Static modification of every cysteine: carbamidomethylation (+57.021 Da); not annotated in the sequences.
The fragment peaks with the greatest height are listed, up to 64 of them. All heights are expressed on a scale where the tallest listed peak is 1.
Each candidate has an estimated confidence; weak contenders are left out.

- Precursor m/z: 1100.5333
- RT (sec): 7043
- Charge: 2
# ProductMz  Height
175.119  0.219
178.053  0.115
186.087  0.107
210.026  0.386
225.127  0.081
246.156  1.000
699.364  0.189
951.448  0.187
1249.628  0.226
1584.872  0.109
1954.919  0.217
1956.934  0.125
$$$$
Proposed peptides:
- RNWLEHDVASMALTSQDAR | tentative
Peak annotations: 175.119 (y1), 246.156 (y2), 699.364 (b5), 951.448 (b7), 1249.628 (y12), 1954.919 (b17)

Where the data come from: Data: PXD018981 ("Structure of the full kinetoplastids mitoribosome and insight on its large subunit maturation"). Species in the dataset: Leishmania tarentolae and Trypanosoma cruzi cruzi. Proteolysis was carried out with trypsin. Note that the data were acquired on Q Exactive with HCD fragmentation.